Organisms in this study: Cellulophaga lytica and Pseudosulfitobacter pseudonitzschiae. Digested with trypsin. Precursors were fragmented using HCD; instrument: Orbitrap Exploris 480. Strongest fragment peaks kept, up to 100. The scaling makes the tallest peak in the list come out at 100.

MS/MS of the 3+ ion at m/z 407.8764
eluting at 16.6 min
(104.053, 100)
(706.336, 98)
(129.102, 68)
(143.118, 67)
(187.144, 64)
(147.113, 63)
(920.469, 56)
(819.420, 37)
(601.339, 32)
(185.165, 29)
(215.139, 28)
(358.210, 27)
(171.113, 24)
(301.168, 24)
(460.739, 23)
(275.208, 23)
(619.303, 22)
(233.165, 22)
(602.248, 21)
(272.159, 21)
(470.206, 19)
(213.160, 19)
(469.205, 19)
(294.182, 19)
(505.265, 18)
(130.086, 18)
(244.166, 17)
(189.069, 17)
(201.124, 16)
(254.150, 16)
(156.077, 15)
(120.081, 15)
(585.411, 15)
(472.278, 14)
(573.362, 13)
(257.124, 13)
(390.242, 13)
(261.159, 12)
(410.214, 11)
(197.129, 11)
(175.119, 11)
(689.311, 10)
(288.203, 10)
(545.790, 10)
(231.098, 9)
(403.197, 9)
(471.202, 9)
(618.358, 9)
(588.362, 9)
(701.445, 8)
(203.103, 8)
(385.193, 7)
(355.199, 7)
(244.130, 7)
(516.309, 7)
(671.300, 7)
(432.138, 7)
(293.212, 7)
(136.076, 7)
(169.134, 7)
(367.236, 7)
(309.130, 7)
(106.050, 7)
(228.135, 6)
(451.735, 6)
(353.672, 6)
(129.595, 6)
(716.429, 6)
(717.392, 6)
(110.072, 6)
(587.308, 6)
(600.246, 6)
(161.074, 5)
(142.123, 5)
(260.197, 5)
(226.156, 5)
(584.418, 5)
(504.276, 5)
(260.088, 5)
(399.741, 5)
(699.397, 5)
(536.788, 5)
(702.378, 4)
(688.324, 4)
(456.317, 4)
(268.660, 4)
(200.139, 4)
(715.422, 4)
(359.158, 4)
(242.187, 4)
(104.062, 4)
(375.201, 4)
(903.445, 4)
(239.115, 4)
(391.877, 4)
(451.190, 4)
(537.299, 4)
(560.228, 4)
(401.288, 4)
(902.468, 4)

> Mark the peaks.
- 147.11: y1
- 275.21: y2
- 505.27: y4
- 619.30: y5
- 706.34: y6
- 353.67: y6 2+
- 819.42: y7
- 410.21: y7 2+
- 920.47: y8
- 460.74: y8 2+
- 545.79: y10 2+
- 189.07: b2
- 403.20: b4
- 129.10: y1-H2O
- 130.09: y1-NH3
- 129.60: y2-NH3 2+
- 244.13: y4-H2O 2+
- 688.32: y6-H2O
- 689.31: y6-NH3
- 903.45: y8-NH3
- 451.74: y8-H2O 2+
- 536.79: y10-H2O 2+
- 385.19: b4-H2O
- 161.07: a2
- 254.15: int(GIT-H2O)
- 272.16: int(GIT)
- 359.16: int(DDK)
- 432.14: int(SNDD)
- 104.05: immonium M

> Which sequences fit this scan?
* MGITLSNDDKK [secure]

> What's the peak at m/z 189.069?
Assignment for m/z 189.069: b2, i.e. the first 2 residues (MG), charge 1+.

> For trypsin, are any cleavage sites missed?
Count: 1. Location: after K10.

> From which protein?
FAD-dependent pyridine nucleotide-disulfide oxidoreductase (Celly_2031, F0RDU2, Cellulophaga lytica), residues 260 to 270.

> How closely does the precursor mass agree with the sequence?
m/z calculated: 407.8763. Resulting error: +0.2 ppm.